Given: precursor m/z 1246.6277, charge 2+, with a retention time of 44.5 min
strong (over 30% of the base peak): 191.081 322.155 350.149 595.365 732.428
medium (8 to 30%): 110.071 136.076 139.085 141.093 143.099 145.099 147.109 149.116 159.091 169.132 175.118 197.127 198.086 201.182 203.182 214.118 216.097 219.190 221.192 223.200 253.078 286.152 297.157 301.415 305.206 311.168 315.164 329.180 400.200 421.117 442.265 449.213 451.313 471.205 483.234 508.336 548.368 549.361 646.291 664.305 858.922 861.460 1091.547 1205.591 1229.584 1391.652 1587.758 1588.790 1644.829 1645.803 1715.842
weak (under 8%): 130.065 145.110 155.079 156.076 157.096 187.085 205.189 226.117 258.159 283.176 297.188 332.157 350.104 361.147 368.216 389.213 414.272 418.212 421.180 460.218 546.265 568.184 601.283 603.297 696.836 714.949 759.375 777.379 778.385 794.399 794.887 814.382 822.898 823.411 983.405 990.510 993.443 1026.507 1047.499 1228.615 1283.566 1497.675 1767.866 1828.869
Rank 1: YWVNTIAGPVWNTEEHSGK(itraq8) (confidence 99%)
Molecular formula: C107[13C]7H166N29[15N]O33
Explained intensity: 45%
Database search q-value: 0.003
Protein match: Protein containing Polysaccharide lyase family 8, central (C7M84_023749, A0A3R7QLT7)
Position in protein: 150-168
Precursor neutral mass: 2491.241 Da
Order taken from the database: Y1-W2, N4-T5, P9-V10
Peak annotations: immonium H (110.071); immonium Y (136.076); immonium W (159.091); internal-AGP (226.117); internal-NTI-H2O (311.168); internal-VNT (315.164); a(2) (322.155); internal-NTI (329.180); b(2) (350.149); b(3) (449.213); y(1) (451.313); y(2) (508.336); y(3) (595.365); b(5)-H2O (646.291); b(5) (664.305); y(4) (732.428); b(6)-H2O (759.375); b(6) (777.379); y(11)++ (794.399); y(12)-NH3++ (814.382); y(12)++ (822.898); y(5) (861.460); y(6) (990.510); y(7) (1091.547); y(8) (1205.591); y(9) (1391.652); y(12) (1644.829); y(13) (1715.842)

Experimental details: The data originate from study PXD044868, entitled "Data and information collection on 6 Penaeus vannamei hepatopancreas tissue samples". Derived from Penaeus vannamei. enzyme=trypsin. Instrument of acquisition: Q Exactive HF.